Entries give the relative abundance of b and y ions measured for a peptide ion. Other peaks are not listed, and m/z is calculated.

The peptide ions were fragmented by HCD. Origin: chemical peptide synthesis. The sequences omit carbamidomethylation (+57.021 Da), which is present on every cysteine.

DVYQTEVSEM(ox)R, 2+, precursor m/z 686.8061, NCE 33
175.119	91	y1
215.103	47	b2
322.154	15	y2
378.166	13	b3
451.197	9	y3
498.227	9	y8^2
506.225	7	b4
538.229	67	y4
637.297	54	y5
766.340	56	y6
867.388	100	y7
995.446	27	y8
1158.510	21	y9

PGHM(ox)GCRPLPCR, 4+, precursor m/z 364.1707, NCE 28
146.574	13	b3^2
155.081	13	b2
175.119	13	y1
216.605	18	y3^2
220.092	3	b4^2
248.602	1	b5^2
271.448	9	b7^3
292.140	23	b3
303.799	8	b8^3
320.162	7	y7^3
321.673	2	y5^2
335.150	23	y2
341.493	5	b9^3
406.668	15	b7^2
432.202	100	y3
433.867	5	y10^3
452.874	30	y11^3
455.195	5	b8^2
479.739	25	y7^2
508.250	74	y8^2
511.737	12	b9^2
545.286	3	y4
560.263	1	b10^2
581.768	17	y9^2
642.339	11	y5

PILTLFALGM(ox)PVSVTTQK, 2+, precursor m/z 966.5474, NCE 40
147.113	11	y1
211.144	100	b2
275.171	7	y2
324.228	37	b3
376.219	13	y3
425.276	25	b4
477.267	27	y4
538.360	6	b5
576.335	9	y5
663.367	18	y6
859.488	20	y8
1063.545	4	y10

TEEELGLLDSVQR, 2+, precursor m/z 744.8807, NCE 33
175.119	41	y1
231.098	80	b2
303.178	9	y2
359.198	4	y6^2
360.140	35	b3
402.246	5	y3
489.183	33	b4
489.278	49	y4
602.267	5	b5
604.305	42	y5
717.389	51	y6
830.473	25	y7
887.495	100	y8
1000.579	34	y9
1129.621	18	y10
1258.664	15	y11